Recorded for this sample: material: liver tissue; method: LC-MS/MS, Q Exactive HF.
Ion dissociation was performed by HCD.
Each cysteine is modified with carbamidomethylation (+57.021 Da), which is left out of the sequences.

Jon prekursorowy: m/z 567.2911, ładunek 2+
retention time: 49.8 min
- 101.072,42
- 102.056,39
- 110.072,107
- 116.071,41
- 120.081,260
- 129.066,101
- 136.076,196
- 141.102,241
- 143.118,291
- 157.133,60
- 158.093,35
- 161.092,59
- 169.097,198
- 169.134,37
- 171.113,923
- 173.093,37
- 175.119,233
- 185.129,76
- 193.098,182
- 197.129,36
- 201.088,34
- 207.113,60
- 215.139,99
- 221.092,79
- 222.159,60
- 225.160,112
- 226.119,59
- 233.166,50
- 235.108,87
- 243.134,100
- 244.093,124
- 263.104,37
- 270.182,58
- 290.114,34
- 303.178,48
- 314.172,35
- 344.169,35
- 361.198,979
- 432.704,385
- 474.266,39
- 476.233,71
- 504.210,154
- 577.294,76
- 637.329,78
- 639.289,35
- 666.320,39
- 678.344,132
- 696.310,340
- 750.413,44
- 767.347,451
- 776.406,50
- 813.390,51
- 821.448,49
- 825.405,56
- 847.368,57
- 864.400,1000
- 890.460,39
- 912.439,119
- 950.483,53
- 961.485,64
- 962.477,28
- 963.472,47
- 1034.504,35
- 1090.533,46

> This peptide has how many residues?
The peptide has 10 residues.

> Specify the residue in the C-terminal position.
That is arginine (R).

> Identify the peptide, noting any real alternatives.
1. VAVPAGYDWR (very strong, 99%)

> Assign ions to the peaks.
101.072: int. AG-CO
129.066: int. AG
136.076: imm(Y)
141.102: int. PA-CO
143.118: a_2
158.093: y_1-NH3
169.097: int. PA
169.134: int. VP-CO
171.113: b_2
175.119: y_1
193.098: int. GY-CO
197.129: int. VP
221.092: int. GY
226.119: int. PAG
270.182: b_3
344.169: y_2-NH3
361.198: y_2
432.704: y_7++
504.210: int. PAGYD
639.289: y_4
696.310: y_5
767.347: y_6
847.368: y_7-NH3
864.400: y_7
963.472: y_8
1034.504: y_9